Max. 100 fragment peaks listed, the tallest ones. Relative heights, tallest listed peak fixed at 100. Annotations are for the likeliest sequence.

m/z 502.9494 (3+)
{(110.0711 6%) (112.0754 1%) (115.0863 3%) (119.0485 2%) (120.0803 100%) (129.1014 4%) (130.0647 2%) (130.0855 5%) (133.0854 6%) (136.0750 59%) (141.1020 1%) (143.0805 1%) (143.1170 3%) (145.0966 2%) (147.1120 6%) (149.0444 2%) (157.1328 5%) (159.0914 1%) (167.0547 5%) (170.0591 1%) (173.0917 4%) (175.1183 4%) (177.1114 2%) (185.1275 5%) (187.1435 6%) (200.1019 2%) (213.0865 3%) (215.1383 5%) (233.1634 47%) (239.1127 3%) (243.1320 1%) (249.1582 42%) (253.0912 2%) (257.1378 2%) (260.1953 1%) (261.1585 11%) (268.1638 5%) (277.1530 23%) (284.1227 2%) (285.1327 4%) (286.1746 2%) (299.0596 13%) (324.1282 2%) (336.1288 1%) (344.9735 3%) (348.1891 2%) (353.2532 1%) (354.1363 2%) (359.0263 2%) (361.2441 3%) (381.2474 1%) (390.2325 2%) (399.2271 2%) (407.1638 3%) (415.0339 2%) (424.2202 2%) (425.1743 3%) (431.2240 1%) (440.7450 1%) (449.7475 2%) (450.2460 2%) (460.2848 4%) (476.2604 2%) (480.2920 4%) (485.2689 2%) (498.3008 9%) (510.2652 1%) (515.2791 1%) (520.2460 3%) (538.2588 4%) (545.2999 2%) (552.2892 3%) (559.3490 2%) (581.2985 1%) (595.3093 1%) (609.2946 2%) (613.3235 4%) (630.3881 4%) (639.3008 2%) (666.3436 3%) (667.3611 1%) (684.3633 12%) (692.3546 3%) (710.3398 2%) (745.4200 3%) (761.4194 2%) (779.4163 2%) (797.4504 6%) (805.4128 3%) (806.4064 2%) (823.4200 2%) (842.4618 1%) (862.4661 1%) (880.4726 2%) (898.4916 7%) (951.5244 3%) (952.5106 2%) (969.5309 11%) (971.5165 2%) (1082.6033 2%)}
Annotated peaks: 120.0803: Imm-F, 136.0750: Imm-Y, 233.1634: a_2, 249.1582: int. LY-CO, 277.1530: int. LY, 684.3633: y_6, 969.5309: y_9, 261.1585: b_2, 498.3008: y_4, 898.4916: y_8, 110.0711: Imm-H, 147.1120: y_1, 797.4504: y_7, 187.1435: int. TL-CO, 268.1638: int. LAT-H2O, 185.1275: int. LA, 130.0855: y_1-NH3, 157.1328: int. LA-CO, 215.1383: int. TL, 613.3235: y_5, 129.1014: y_1-H2O, 173.0917: int. AT, 480.2920: y_4-H2O, 361.2441: y_3, 239.1127: int. HT, 951.5244: y_9-H2O, 425.1743: int. ADHT, 424.2202: b_3, 952.5106: y_9-NH3, 450.2460: y_8²⁺ 13C, 324.1282: int. ADH, 145.0966: int. AT-CO, 286.1746: int. LAT, 348.1891: int. YLA, 253.0912: int. DH, 485.2689: y_9²⁺, 399.2271: y_7²⁺, 449.7475: y_8²⁺, 354.1363: int. DHT, 476.2604: y_9-H2O²⁺, 440.7450: y_8-H2O²⁺, 260.1953: y_2, 336.1288: int. DHT-H2O
Proposed peptide: FLYLATLADHTIK selected as M+1
Conf.: fairly confident, 90%
Mods: none
Molecular formula: C72H112N16O19
Theoretical neutral mass: 1504.8290 Da
Matched intensity: 75%
Likely also present: HFPIGLPDAVTAIR, 3+, precursor 502.95. Ions: 175.1183: y_1, 285.1327: b_2, 460.2848: y_4, 552.2892: b_5, 559.3490: y_5, 630.3881: y_6, 745.4200: y_7

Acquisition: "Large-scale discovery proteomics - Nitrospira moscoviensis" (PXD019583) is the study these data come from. The sample was taken from Nitrospira moscoviensis. Sample conditions: run type: fraction series; strain: M-1; genome: NZ_CP011801.1; material: cells; medium: NOB mineral salts medium with nitrite; setting: membrane bioreactor, steady state; extract: soluble protein fraction, high pH reversed-phase fractionated; fraction: high pH fraction 6. The proteins had been digested by trypsin. MS/MS acquired on Q Exactive.